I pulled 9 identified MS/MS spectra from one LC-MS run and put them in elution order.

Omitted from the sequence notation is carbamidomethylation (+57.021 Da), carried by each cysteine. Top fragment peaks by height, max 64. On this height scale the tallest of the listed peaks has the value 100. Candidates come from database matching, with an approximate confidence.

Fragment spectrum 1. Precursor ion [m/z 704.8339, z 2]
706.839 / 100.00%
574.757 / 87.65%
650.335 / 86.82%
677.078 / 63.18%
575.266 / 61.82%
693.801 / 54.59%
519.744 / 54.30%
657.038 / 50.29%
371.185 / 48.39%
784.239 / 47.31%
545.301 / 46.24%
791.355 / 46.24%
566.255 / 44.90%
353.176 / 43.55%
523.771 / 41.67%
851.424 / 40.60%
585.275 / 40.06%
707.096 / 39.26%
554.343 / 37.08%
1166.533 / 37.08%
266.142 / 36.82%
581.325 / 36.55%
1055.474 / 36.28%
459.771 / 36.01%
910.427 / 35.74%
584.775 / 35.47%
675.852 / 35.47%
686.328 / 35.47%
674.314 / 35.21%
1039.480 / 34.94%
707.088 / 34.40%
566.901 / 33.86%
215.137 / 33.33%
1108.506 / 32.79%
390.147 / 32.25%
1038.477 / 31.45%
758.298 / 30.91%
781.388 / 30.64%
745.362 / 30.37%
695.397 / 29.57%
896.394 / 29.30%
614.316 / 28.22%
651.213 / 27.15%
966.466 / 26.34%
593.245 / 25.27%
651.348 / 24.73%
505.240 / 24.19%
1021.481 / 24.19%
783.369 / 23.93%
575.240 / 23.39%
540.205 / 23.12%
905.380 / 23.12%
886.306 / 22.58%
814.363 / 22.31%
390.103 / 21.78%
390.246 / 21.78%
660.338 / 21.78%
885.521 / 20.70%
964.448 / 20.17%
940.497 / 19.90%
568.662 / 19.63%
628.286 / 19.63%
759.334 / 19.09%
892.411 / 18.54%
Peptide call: EIQQEMSTSEVK (0.90)
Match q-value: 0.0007
Peak assignments: 215.14 -> a2, 353.18 -> b3-H2O, 371.19 -> b3, 519.74 -> y9(2+), 545.30 -> y5-H2O, 574.76 -> y10-H2O(2+), 575.27 -> y10-NH3(2+), 628.29 -> b5, 650.34 -> y6, 759.33 -> b6, 781.39 -> y7, 892.41 -> y8-H2O, 910.43 -> y8, 1038.48 -> y9, 1039.48 -> y9 isotope, 1166.53 -> y10

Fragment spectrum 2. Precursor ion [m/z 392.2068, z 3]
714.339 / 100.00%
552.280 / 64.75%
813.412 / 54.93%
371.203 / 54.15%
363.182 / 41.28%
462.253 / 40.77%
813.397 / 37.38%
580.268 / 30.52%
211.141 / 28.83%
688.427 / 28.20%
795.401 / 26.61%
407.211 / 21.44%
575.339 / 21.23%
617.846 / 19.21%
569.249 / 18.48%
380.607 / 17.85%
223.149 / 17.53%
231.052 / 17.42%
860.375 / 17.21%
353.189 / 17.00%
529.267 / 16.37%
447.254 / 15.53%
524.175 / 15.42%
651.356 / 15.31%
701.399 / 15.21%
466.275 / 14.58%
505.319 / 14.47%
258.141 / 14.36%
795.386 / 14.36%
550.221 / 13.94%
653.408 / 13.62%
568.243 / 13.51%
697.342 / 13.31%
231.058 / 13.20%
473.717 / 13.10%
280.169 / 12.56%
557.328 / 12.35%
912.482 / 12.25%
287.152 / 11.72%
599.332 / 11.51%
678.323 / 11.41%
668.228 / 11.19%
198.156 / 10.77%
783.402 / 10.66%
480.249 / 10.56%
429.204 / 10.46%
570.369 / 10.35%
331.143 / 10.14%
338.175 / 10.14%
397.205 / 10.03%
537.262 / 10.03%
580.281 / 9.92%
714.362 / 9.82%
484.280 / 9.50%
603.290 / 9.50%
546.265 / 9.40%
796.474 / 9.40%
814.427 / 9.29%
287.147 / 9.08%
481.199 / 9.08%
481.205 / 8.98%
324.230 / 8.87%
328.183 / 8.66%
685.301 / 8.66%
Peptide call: VYVVDDLHSK (0.98)
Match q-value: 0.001
Peak assignments: 353.19 -> y3-H2O, 371.20 -> y3, 407.21 -> y7(2+), 466.28 -> y4-H2O, 481.21 -> internal DDLH, 484.28 -> y4, 529.27 -> y9-H2O(2+), 714.34 -> y6, 795.40 -> y7-H2O, 813.41 -> y7, 912.48 -> y8

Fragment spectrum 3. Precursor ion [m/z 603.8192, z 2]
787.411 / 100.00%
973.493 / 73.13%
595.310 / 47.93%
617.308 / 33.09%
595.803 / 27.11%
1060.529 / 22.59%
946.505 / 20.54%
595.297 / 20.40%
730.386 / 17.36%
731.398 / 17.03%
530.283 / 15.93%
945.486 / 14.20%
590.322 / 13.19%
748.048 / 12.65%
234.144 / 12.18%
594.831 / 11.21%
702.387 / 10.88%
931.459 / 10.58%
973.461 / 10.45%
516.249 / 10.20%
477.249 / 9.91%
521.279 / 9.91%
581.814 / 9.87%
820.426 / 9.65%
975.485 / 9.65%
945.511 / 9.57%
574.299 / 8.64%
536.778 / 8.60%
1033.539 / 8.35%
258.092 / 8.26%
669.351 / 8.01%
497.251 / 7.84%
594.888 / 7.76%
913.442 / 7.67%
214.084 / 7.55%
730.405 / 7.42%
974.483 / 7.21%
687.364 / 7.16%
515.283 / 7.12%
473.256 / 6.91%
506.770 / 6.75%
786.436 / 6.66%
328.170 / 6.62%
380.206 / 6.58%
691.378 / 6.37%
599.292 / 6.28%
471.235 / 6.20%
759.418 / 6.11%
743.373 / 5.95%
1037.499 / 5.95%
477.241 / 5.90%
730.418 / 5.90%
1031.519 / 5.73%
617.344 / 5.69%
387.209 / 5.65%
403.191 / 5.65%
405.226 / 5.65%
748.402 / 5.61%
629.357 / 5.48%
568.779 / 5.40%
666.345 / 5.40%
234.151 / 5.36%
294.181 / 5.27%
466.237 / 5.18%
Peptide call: RMVETLGWSK (0.99)
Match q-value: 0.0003
Peak assignments: 234.14 -> y2, 403.19 -> y3-NH3, 477.25 -> y4, 590.32 -> y5, 595.31 -> parent-NH3(2+), 599.29 -> b5-H2O, 617.31 -> b5, 691.38 -> y6, 730.39 -> b6, 759.42 -> a7, 787.41 -> b7, 820.43 -> y7, 973.49 -> b8, 1060.53 -> b9

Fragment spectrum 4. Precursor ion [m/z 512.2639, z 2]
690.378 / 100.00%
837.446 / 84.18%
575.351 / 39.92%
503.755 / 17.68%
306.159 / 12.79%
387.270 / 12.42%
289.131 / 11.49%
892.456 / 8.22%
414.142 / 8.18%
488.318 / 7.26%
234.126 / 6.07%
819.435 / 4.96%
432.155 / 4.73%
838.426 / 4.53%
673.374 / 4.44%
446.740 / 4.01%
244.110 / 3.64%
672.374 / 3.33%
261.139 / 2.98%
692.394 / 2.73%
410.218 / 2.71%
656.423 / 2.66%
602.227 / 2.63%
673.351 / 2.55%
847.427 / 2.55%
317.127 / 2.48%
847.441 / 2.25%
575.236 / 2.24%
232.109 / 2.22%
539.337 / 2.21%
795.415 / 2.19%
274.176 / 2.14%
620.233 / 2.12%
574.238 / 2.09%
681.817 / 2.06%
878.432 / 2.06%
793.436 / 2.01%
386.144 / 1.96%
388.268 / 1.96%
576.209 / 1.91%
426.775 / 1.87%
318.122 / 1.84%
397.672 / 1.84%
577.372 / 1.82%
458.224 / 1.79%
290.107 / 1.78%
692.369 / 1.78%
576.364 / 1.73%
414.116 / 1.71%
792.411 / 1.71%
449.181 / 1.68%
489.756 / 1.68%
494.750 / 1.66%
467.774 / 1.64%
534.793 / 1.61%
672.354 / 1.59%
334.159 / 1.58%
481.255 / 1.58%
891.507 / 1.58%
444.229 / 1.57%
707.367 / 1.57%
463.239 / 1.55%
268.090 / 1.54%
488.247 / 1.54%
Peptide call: WFDSTLVR (0.99)
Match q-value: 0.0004
Peak assignments: 306.16 -> a2, 334.16 -> b2, 387.27 -> y3, 410.22 -> y7-H2O(2+), 449.18 -> b3, 488.32 -> y4, 503.76 -> parent-NH3(2+), 575.35 -> y5, 673.35 -> y6-NH3, 690.38 -> y6, 819.44 -> y7-H2O, 837.45 -> y7

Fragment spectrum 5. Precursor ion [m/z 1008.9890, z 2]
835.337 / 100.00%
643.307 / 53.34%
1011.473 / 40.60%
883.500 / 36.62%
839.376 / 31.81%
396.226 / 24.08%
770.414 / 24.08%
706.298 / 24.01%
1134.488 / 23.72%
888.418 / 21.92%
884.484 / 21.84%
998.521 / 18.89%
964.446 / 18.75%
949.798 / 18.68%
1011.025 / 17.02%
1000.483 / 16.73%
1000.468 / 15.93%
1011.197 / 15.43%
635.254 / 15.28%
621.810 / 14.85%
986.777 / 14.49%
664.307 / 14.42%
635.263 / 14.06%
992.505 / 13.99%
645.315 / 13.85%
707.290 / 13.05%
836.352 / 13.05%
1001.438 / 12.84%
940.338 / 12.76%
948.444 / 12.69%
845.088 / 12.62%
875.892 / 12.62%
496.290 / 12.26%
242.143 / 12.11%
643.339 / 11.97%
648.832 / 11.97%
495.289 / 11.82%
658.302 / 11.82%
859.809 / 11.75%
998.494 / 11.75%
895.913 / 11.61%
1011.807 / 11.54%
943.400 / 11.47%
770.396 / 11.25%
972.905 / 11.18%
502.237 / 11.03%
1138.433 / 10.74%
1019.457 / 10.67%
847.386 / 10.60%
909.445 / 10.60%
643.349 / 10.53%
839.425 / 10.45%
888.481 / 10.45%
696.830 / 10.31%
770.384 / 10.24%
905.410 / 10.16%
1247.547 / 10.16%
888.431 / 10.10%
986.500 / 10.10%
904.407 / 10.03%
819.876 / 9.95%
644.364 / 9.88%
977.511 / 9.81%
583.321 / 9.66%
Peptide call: AGIVTAEQLDAIEANEGCR (0.90)
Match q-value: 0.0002
Peak assignments: 495.29 -> b6-H2O, 635.25 -> y5, 706.30 -> y6, 770.40 -> b8, 835.34 -> y7, 883.50 -> b9, 888.42 -> y16(2+), 964.45 -> y18-H2O(2+), 998.52 -> b10, 1000.47 -> parent-NH3(2+), 1001.44 -> y9-H2O, 1019.46 -> y9, 1134.49 -> y10, 1247.55 -> y11

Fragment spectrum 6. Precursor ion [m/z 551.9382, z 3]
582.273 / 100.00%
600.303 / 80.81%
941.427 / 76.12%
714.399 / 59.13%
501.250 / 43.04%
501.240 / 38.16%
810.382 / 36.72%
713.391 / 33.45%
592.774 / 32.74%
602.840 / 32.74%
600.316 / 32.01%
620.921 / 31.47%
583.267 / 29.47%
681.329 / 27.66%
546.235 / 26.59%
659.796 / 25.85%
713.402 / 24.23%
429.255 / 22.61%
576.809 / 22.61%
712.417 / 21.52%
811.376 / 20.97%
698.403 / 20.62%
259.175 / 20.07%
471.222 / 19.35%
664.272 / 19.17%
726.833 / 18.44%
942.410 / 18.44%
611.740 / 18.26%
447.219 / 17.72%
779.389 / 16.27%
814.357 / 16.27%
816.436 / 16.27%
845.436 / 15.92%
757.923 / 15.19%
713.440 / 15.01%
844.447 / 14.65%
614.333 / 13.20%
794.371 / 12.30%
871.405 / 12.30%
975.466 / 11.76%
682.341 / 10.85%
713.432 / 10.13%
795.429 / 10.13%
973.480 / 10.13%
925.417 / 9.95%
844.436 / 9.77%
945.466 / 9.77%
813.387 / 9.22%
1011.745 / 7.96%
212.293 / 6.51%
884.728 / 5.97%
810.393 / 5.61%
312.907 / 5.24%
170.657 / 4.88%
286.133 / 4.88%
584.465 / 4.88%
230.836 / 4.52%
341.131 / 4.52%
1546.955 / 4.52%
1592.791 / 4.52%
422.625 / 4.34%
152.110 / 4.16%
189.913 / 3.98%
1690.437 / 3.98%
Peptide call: TRAGDVIMEVGCAFK (0.90)
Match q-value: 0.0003
Peak assignments: 471.22 -> y8(2+), 501.24 -> b5, 582.27 -> y5, 600.32 -> b6, 681.33 -> y6, 713.39 -> b7, 810.38 -> y7, 816.44 -> a8, 844.44 -> b8, 941.43 -> y8, 973.48 -> b9

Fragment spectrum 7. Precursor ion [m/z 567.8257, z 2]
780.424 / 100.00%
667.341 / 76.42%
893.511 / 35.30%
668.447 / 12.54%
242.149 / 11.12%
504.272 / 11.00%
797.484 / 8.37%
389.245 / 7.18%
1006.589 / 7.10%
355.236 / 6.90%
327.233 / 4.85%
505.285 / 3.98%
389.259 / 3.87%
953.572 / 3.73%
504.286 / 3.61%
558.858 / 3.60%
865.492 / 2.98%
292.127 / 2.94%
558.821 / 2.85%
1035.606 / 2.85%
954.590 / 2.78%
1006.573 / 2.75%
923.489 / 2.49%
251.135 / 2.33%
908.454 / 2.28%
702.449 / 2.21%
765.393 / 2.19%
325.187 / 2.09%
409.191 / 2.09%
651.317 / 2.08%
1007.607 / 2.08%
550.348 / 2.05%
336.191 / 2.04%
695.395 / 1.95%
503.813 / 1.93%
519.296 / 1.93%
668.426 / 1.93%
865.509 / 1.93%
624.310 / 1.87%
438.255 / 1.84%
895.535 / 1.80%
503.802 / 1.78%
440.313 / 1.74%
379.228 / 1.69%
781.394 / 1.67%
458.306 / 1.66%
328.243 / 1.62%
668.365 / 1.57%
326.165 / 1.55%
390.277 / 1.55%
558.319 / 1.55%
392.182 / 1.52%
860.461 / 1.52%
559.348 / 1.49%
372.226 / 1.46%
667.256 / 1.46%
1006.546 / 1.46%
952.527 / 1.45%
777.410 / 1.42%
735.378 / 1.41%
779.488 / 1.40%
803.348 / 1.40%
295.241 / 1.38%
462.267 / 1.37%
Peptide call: GALLLYDLTR (0.99)
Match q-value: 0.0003
Peak assignments: 242.15 -> b3, 355.24 -> b4, 372.23 -> y3-NH3, 389.25 -> y3, 392.18 -> internal LYD, 438.26 -> y7-H2O(2+), 503.80 -> y8(2+), 504.27 -> y4, 558.82 -> parent-H2O(2+), 667.34 -> y5, 780.42 -> y6, 893.51 -> y7, 1006.59 -> y8

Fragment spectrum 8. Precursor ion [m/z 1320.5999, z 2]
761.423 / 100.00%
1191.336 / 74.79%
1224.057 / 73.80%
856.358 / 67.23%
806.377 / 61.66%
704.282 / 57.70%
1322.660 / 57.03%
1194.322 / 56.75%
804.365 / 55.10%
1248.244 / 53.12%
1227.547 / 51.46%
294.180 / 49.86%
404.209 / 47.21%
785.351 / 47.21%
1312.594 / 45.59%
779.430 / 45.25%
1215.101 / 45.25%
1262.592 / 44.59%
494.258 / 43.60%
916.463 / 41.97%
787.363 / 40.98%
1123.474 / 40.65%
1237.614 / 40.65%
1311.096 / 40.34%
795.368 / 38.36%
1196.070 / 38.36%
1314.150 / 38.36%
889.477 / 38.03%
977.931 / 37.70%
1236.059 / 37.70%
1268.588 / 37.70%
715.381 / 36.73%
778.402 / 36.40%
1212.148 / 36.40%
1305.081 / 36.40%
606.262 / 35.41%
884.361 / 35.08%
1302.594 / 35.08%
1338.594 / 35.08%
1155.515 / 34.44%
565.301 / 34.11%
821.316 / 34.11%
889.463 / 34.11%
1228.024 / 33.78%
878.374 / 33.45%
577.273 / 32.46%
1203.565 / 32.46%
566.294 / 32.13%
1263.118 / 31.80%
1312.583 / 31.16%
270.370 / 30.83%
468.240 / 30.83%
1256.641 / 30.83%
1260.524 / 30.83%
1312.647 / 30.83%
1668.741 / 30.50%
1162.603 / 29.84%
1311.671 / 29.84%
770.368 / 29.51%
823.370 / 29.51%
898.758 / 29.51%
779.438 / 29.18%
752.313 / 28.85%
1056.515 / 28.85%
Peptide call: FYYLTDLGEECSLCQPVAAEFK (0.90)
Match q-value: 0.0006
Peak assignments: 294.18 -> y2, 494.26 -> y4, 565.30 -> y5, 761.42 -> y7, 785.35 -> b6-H2O, 889.48 -> y8, 916.46 -> b7, 1162.60 -> y10

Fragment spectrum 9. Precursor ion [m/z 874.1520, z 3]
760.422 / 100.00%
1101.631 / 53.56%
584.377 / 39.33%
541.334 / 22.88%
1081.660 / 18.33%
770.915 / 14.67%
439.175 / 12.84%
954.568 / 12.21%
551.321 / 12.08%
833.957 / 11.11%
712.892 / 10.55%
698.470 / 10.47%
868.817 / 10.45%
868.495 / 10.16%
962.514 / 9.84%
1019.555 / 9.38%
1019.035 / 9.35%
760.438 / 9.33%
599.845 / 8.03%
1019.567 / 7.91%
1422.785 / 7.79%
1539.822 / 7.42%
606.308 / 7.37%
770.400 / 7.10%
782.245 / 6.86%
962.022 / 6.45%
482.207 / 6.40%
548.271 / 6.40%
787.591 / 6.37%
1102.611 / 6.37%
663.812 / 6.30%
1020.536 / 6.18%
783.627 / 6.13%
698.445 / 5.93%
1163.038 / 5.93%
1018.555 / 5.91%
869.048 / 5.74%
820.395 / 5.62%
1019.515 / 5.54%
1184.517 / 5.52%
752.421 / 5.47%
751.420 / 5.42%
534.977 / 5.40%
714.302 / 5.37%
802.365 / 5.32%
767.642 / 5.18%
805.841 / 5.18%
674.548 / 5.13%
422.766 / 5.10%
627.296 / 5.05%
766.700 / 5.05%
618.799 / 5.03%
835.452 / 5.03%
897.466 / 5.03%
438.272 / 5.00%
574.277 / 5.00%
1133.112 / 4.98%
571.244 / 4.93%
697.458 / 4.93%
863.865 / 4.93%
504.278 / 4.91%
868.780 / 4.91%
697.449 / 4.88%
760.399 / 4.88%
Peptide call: KITEILQQFPPEDPSSLIPVLQK (0.90)
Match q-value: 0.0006
Peak assignments: 438.27 -> internal PVLQ, 541.33 -> y10(2+), 551.32 -> b9(2+), 584.38 -> y5, 599.85 -> b10(2+), 697.46 -> y6, 698.45 -> b6, 712.89 -> b12(2+), 751.42 -> y14-H2O(2+), 760.42 -> y14(2+), 770.40 -> b13(2+), 833.96 -> y15(2+), 954.57 -> b8, 962.02 -> y17(2+), 962.51 -> b17(2+), 1018.56 -> y18(2+), 1081.66 -> y10, 1101.63 -> b9, 1422.79 -> y13, 1539.82 -> b13

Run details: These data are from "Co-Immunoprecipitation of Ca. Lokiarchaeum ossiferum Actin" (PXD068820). Origin (species): Candidatus Lokiarchaeum ossiferum. Conditions of this sample: material: formaldehyde-crosslinked cell lysate; treatment: anti-Lokiactin antibody pull-down; extract: immunoprecipitation, on-bead digest. Protease for the digest: trypsin. Instrument | timsTOF HT.